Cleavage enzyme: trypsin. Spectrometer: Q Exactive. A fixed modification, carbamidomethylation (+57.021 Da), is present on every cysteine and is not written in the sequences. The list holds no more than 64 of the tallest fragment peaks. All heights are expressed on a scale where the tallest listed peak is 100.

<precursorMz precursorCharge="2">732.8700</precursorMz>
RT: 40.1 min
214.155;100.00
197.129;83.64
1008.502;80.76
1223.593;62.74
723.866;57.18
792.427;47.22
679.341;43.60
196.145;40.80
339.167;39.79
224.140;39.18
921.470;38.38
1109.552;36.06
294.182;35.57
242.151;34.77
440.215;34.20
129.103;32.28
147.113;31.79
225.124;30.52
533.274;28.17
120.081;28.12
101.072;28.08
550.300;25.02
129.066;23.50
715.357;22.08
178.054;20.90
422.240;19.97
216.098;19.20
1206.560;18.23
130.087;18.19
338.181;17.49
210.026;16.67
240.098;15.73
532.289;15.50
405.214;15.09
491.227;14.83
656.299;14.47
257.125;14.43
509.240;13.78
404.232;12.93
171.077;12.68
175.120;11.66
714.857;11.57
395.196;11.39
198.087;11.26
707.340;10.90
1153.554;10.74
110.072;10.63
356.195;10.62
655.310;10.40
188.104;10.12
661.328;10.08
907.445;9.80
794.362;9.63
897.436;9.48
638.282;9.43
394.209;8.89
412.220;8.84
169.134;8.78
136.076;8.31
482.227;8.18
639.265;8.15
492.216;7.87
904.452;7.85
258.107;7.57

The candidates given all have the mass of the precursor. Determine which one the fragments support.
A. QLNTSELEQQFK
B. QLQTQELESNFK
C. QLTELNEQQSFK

A - QLNTSELEQQFK.

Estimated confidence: confident, 99%
Peak annotations:
147.11	y1 +K
294.18	y2 +F
422.24	y3 +Q
550.30	y4 +Q
679.34	y5 +E
792.43	y6 +L
921.47	y7 +E
1008.50	y8 +S
1109.55	y9 +T
1223.59	y10 +N
242.15	b2 +QL
356.20	b3 +N
129.10	y1-H2O
130.09	y1-NH3
404.23	y3-H2O
405.21	y3-NH3
532.29	y4-H2O
533.27	y4-NH3
661.33	y5-H2O
904.45	y7-NH3
1206.56	y10-NH3
224.14	b2-H2O
225.12	b2-NH3
338.18	b3-H2O
339.17	b3-NH3
440.22	b4-NH3
655.31	b6-H2O
897.44	b8-H2O
1153.55	b10-H2O
101.07	a1
214.16	a2
723.87	precursor-H2O^2+
188.10	int NT-CO
198.09	int NT-H2O
216.10	int NT
240.10	int EQ-H2O
257.13	int QQ
258.11	int EQ
120.08	imm. F